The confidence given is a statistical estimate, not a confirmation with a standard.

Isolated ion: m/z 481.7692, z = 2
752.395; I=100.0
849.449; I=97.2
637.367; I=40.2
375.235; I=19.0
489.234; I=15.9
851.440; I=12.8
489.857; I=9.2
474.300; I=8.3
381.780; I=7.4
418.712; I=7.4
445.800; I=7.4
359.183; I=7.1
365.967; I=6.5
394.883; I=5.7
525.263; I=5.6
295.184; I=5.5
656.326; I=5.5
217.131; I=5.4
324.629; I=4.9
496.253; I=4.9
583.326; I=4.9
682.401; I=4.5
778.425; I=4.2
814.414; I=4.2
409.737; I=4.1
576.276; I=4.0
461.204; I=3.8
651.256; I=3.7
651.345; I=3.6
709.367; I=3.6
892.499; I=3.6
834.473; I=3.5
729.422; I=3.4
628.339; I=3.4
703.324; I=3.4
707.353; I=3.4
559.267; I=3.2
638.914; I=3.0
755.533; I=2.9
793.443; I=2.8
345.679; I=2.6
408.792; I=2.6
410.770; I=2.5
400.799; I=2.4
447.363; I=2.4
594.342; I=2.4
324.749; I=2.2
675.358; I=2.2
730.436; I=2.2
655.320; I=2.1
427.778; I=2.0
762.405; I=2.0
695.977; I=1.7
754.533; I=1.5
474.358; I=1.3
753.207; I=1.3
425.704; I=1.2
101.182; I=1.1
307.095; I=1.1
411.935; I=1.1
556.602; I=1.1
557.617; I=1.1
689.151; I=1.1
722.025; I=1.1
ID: LPDYVTVR [0.99]
PTMs: none
Calculated mass: 961.5233 Da
Precursor mass error: +0.6 ppm
Intensity explained: 57%
Bond coverage: 5 of 7
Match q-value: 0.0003
Identified fragments:
375.235  y3
474.300  y4
489.234  b4
637.367  y5
752.395  y6
849.449  y7

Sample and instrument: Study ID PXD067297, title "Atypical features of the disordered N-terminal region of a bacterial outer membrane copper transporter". Sample species: Caulobacter vibrioides NA1000. Recorded for this sample: strain: NA1000; medium: PYE. The digest was prepared with trypsin. Run on timsTOF Pro.